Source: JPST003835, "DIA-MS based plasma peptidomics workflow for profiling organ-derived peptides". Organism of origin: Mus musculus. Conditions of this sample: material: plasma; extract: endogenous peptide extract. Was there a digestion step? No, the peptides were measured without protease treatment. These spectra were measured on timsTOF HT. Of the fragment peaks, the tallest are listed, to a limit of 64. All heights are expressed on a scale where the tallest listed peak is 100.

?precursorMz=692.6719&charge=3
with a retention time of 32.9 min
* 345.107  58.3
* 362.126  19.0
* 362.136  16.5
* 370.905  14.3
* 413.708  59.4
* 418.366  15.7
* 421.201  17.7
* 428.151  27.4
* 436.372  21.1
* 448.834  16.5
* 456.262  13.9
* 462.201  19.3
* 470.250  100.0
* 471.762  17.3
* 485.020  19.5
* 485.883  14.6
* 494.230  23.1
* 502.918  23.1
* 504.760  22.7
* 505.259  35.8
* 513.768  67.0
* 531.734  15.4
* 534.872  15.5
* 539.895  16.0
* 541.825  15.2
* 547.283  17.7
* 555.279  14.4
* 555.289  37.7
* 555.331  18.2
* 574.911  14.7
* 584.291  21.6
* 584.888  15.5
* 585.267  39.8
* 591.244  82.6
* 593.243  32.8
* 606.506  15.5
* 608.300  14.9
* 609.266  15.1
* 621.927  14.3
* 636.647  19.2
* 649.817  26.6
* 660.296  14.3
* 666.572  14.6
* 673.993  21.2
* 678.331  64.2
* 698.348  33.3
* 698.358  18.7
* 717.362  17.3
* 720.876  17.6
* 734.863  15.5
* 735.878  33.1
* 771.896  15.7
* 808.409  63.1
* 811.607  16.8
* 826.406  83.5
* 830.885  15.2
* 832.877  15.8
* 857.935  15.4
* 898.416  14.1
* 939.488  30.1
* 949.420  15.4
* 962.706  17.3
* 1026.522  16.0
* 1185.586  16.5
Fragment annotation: y3-NH3+ at 345.107; y3+ at 362.126; b7++ at 413.708; b8++ at 470.250; b9-H2O++ at 504.760; b9-NH3++ at 505.259; b9++ at 513.768; b10-H2O++ at 555.279; b11-NH3++ at 584.291; b5+ at 585.267; y5-NH3+ at 591.244; b12++ at 649.817; b13++ at 678.331; b6+ at 698.348; b14++ at 734.863; b15++ at 808.409; b7+ at 826.406; b16++ at 857.935; b8+ at 939.488; y9+ at 949.420; b9+ at 1026.522
Likeliest peptide: RPDSELQLSTGNGLFVNND
Estimated probability: 0.99
Formula: C87H138N26O33 | Calculated mass: 2074.9920 Da | Intensity explained: 53% | Backbone bonds with an ion: 11 of 18 | Residues the ladder does not order: R1-E5, G11-N12, N17-D19